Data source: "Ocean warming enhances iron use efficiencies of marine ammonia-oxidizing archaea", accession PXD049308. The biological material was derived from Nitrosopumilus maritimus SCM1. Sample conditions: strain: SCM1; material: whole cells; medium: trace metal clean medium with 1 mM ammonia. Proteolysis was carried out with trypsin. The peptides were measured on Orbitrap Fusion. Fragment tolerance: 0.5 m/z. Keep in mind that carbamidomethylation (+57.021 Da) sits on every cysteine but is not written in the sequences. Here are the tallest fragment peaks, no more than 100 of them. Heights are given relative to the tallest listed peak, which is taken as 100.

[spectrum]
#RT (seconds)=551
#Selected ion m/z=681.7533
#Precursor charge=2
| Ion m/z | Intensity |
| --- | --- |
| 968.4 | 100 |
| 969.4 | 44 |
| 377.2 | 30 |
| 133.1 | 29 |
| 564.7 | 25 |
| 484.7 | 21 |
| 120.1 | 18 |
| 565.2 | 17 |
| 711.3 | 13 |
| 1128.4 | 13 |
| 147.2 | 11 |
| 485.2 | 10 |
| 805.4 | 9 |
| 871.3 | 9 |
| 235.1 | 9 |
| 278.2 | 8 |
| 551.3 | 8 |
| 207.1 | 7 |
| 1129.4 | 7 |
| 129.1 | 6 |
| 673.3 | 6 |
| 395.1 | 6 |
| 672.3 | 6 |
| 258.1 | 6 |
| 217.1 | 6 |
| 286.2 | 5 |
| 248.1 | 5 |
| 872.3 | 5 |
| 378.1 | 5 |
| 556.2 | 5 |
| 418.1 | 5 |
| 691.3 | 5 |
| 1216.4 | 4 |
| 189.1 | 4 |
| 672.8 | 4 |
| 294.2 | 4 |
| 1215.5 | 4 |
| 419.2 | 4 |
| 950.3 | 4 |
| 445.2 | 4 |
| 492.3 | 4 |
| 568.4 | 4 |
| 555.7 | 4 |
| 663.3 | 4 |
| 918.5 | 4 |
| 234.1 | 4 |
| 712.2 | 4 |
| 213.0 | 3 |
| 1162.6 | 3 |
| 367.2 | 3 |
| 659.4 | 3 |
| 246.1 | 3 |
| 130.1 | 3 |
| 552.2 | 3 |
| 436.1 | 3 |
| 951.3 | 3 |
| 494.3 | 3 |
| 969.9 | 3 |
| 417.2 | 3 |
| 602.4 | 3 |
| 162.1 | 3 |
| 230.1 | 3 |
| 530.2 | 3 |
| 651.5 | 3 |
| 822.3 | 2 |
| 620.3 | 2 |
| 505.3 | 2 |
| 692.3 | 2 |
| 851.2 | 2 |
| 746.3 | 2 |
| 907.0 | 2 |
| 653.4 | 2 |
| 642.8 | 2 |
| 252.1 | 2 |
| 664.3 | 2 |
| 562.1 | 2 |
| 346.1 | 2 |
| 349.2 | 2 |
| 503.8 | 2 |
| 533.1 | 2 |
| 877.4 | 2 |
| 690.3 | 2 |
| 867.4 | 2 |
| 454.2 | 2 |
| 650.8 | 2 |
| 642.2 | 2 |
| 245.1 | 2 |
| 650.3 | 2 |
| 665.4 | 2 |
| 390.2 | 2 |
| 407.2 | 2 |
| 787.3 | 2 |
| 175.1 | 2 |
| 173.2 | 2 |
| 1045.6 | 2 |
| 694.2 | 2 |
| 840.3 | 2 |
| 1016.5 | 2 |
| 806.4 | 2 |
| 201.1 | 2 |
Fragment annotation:
  147.2 y1 +K
  278.2 y2 +M
  407.2 y3 +E
  494.3 y4 +S
  551.3 y5 +G
  711.3 y6 +C
  871.3 y7 +C
  968.4 y8 +P
  484.7 y8^2
  1128.4 y9 +C
  564.7 y9^2
  1215.5 y10 +S
  235.1 b2 +FS
  395.1 b3 +C
  492.3 b4 +P
  1216.4 b10
  129.1 y1-18
  694.2 y6-17
  950.3 y8-18
  217.1 b2-18
  377.2 b3-18
  851.2 b7-18
  207.1 a2
  367.2 a3
  552.2 y5+i
  712.2 y6+i
  872.3 y7+i
  969.4 y8+i
  1129.4 y9+i
Suggested sequence: FSCPCCGSEMK - firm
Modified residues: only the fixed ones | Calculated monoisotopic mass: 1361.4873 Da | Matched intensity: 56% | Backbone bonds with an ion: 10 of 10 | From protein: Uncharacterized protein (Nmar_1194, A9A5T5) | Protein positions: 140-150 | Taxon: Nitrosopumilus maritimus | Measured neutral mass: 1361.492 Da | Residues the ladder does not order: none